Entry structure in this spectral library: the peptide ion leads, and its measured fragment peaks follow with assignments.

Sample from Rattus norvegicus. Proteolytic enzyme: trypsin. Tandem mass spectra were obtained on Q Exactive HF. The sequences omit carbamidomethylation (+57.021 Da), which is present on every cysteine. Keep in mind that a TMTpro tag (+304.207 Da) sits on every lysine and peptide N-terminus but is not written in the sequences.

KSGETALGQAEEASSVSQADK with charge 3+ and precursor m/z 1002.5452
138.055	45	?
144.066	4	?
168.065	19	?
186.076	12	?
204.087	31	?
230.170	16	?
233.180	8	?
272.172	14	?
274.092	5	?
305.214	16	cleaved tag
323.225	12	?
366.139	6	?
388.287	12	?
451.320	60	y_1
566.346	33	y_2
637.384	51	y_3
737.516	13	b_1
748.417	8	y_4-NH3
765.441	19	y_4
824.549	4	b_2
852.474	94	y_5
951.542	22	y_6
1010.613	21	b_4
1038.575	28	y_7
1107.594	5	y_8-H2O
1111.659	25	b_5
1125.607	38	y_8
1139.661	8	?
1154.702	15	a_6
1182.697	75	b_6
1196.643	24	y_9
1267.786	8	a_7
1295.781	77	b_7
1325.682	17	y_10
1352.803	43	b_8
1369.828	18	?
1414.741	4	?
1424.755	10	?
1436.715	5	y_11-H2O
1452.867	21	a_9
1454.728	12	y_11
1480.861	100	b_9
1525.763	7	y_12
1551.896	62	b_10
1652.945	8	a_11
1680.940	66	b_11
1710.849	7	y_14
1781.986	14	a_12
1791.970	7	b_12-H2O
1809.982	83	b_12
1881.019	60	b_13
1950.038	18	b_14-H2O
1968.048	29	b_14
2019.063	17	?
2027.087	5	a_15
2037.074	41	b_15-H2O
2055.087	11	b_15
2136.142	21	b_16-H2O
2241.185	7	b_17
2832.488	9	?
2844.484	27	?
2849.495	44	?
2987.602	18	?
3004.612	59	?
Confidence: 0.99

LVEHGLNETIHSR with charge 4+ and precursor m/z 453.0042
110.071	100	Imm-H
143.118	9	int. GL-CO
158.092	3	y_1-NH3
167.093	2	int. HG-CO
171.113	3	int. GL
175.119	15	y_1
195.087	4	int. HG
200.108	14	y_3^2
249.098	2	int. EH-H2O
262.151	18	y_2
267.109	3	int. EH
272.135	3	?
305.214	6	cleaved tag
323.225	5	?
381.199	3	y_3-H2O
382.184	5	y_3-NH3
390.304	5	a_1
399.210	43	y_3
406.262	3	?
418.298	24	b_1
422.215	3	int. HGLN
440.283	20	?
463.283	26	?
496.273	6	?
512.294	17	y_4
516.289	18	?
517.367	16	b_2
572.347	25	?
581.362	3	?
600.342	37	?
609.357	3	?
613.341	11	y_5
618.414	4	a_3
629.373	13	?
646.409	29	b_3
724.373	3	y_6-H2O
742.384	6	y_6
783.468	16	b_4
839.401	3	y_7-NH3
840.490	31	b_5
856.427	12	y_7
936.507	8	?
939.515	2	?
940.521	3	?
941.524	7	?
953.573	11	b_6
969.511	4	y_8
1026.532	11	y_9
1039.621	5	a_7
1049.591	4	?
1049.599	3	b_7-H2O
1054.609	3	?
1067.616	28	b_7
1096.643	25	?
1163.590	9	y_10
1168.665	5	a_8
1178.640	3	b_8-H2O
1180.697	4	?
1196.660	17	b_8
1209.728	9	?
1252.681	3	?
1279.696	9	b_9-H2O
1297.707	3	b_9
1808.983	3	prec
Confidence: 0.99

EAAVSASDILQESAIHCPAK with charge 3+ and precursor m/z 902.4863
110.071	24	Imm-H
138.055	4	?
155.093	4	?
230.170	8	?
233.180	4	?
258.108	4	int. QE
298.097	11	int. HC
305.214	7	cleaved tag
323.225	5	?
327.127	4	?
343.125	4	?
434.257	13	b_1
451.320	19	y_1
458.752	11	y_5^2
505.294	9	b_2
522.357	8	y_2
576.331	19	b_3
619.410	100	y_3
675.400	40	b_4
744.421	9	b_5-H2O
756.364	4	?
762.432	18	b_5
779.440	62	y_4
815.459	15	b_6-H2O
833.468	16	b_6
916.499	43	y_5
920.502	7	b_7
1017.518	10	b_8-H2O
1029.586	10	y_6
1030.511	4	?
1035.527	72	b_8
1100.618	7	y_7
1148.612	52	b_9
1154.529	4	?
1187.652	14	y_8
1261.696	34	b_10
1316.695	11	y_9
1389.757	8	b_11
1427.732	7	y_10-NH3
1444.756	6	y_10
1481.717	5	?
1518.799	17	b_12
1557.840	5	y_11
1587.816	4	b_13-H2O
1605.831	6	b_13
1643.733	9	?
1647.749	4	?
1649.741	5	?
1658.853	8	b_14-H2O
1676.874	7	b_14
1789.949	9	b_15
1806.009	24	?
1927.010	12	b_16
1944.033	7	y_15
2032.051	6	?
2060.042	4	?
2087.038	11	b_17
2273.194	4	?
2527.289	4	?
2531.307	8	?
2545.309	32	?
2549.321	35	?
2688.426	7	?
2705.441	61	prec
Confidence: 0.99

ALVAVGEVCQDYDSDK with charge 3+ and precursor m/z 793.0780
110.071	13	?
117.102	2	?
120.081	4	?
136.076	12	Imm-Y
157.097	3	int. VG
159.092	2	?
175.119	3	?
178.064	6	?
183.149	2	?
187.071	9	int. GE
198.087	2	?
228.134	3	int. AVG
230.170	9	?
233.180	3	?
244.093	3	int. QD
251.103	3	int. DY-CO
260.106	6	int. VC
272.070	3	?
279.098	2	int. DY
286.140	7	int. VGE
289.097	11	int. CQ
305.214	10	cleaved tag
323.225	11	?
348.257	4	a_1
376.252	12	b_1
386.113	2	?
387.097	6	?
388.288	7	?
404.124	17	int. CQD
440.283	2	?
451.320	38	y_1
489.336	21	b_2
503.192	4	int. VCQD
560.409	3	a_3
566.347	17	y_2
587.400	3	?
588.404	46	b_3
635.368	2	y_3-H2O
652.375	2	?
653.379	35	y_3
658.439	5	?
659.441	100	b_4
730.515	3	a_5
750.396	5	y_4-H2O
758.510	57	b_5
768.406	40	y_4
815.531	36	b_6
913.457	3	y_5-H2O
916.578	7	a_7
931.469	26	y_5
943.573	3	?
944.574	65	b_7
1015.647	3	a_8
1028.485	4	y_6-H2O
1043.642	22	b_8
1046.496	27	y_6
1112.664	2	?
1156.543	5	y_7-H2O
1157.527	6	y_7-NH3
1174.555	7	y_7
1201.713	2	?
1203.675	4	b_9
1316.569	4	y_8-H2O
1334.586	11	y_8
Confidence: 0.99